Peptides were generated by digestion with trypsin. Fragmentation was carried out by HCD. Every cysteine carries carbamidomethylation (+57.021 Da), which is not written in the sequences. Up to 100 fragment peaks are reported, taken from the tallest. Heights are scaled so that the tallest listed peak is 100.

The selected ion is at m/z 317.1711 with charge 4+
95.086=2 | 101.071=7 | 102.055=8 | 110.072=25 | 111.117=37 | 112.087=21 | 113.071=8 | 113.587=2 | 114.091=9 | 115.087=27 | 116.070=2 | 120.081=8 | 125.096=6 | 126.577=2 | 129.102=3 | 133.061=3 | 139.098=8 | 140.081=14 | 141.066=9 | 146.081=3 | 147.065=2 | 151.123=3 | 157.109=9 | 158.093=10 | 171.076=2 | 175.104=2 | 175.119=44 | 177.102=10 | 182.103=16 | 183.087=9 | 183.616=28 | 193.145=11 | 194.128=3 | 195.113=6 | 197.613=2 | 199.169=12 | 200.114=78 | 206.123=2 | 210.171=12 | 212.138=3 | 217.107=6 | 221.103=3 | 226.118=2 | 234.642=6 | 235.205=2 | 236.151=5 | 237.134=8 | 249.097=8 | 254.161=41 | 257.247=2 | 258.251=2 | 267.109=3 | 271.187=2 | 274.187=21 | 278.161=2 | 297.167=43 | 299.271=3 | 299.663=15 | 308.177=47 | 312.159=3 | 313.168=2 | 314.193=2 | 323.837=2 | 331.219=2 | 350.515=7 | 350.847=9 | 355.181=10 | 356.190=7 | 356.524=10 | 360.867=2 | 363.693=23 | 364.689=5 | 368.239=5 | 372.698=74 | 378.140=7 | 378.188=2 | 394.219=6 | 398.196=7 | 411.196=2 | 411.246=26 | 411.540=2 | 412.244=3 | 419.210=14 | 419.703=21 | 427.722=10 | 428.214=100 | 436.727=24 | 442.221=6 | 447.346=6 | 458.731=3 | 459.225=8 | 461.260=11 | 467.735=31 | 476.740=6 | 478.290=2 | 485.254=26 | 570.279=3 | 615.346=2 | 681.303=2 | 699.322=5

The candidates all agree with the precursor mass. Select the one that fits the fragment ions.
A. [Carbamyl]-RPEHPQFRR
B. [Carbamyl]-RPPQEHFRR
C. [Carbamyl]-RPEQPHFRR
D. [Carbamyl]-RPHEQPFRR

Candidate B, [Carbamyl]-RPPQEHFRR. b and y ions that find a matching peak: 8 for A, 14 for B, 10 for C and 8 for D.

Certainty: 99%
Ion assignments:
175.119 → y1
331.219 → y2
478.290 → y3
615.346 → y4
308.177 → y4^2
372.698 → y5^2
436.727 → y6^2
485.254 → y7^2
323.837 → y7^3
356.190 → y8^3
200.114 → b1
297.167 → b2
394.219 → b3
197.613 → b3^2
157.109 → y1-H2O
158.093 → y1-NH3
314.193 → y2-NH3
461.260 → y3-NH3
299.663 → y4-NH3^2
363.693 → y5-H2O^2
427.722 → y6-H2O^2
428.214 → y6-NH3^2
476.740 → y7-NH3^2
140.081 → b2-H2O^2
459.225 → b7-H2O^2
195.113 → int(PP)
226.118 → int(PQ)
249.097 → int(EH-H2O)
267.109 → int(EH)
570.279 → int(EHFR)
101.071 → immonium Q
102.055 → immonium E
110.072 → immonium H
112.087 → immonium R-NH3
120.081 → immonium F
356.524 → y8^3+i